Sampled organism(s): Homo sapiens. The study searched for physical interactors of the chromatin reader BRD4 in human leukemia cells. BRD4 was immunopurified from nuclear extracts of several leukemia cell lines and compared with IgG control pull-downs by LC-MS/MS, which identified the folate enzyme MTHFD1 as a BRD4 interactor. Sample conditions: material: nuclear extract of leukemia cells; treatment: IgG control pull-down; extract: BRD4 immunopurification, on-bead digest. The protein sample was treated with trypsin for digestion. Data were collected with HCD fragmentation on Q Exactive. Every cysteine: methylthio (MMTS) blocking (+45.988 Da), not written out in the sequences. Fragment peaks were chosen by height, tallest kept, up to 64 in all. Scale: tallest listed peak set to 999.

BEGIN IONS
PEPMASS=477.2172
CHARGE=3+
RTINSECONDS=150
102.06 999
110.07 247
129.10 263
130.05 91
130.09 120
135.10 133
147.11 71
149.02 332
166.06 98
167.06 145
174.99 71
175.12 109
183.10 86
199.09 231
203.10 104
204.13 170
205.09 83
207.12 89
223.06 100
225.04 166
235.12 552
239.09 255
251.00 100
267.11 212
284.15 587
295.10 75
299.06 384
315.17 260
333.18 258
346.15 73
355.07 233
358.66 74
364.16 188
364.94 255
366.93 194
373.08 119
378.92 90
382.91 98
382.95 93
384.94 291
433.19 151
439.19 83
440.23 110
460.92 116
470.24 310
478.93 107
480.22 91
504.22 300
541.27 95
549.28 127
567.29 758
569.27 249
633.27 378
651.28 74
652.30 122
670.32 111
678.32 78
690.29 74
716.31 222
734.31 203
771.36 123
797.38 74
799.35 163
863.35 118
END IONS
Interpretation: M[Oxidation]REAETEPHEGK
Probability: 99%
Modified residues: oxidation on M1 | Elemental formula: C57H92N18O23S | Share of listed intensity explained: 53% | Cleavages seen: 9 of 11 | From protein: Protein BUD31 homolog (BUD31, P41223) | Protein positions: 29-40 | Order not fixed by the main ion series: M1-E3
What each peak is: imm. E 102.06 | imm. H 110.07 | y1-H2O 129.10 | y1-NH3 130.09 | y1 147.11 | y2 204.13 | y5^2 284.15 | y3-H2O 315.17 | y3 333.18 | int EPH-H2O 346.15 | b6-H2O^2 358.66 | int EPH 364.16 | b3 433.19 | b4-CH4SO 440.23 | y4 470.24 | b4 504.22 | y5-H2O 549.28 | y5 567.29 | b5-CH4SO 569.27 | b5 633.27 | b6-CH4SO 670.32 | y6-H2O 678.32 | b6-H2O 716.31 | b6 734.31 | y7 797.38 | b7 863.35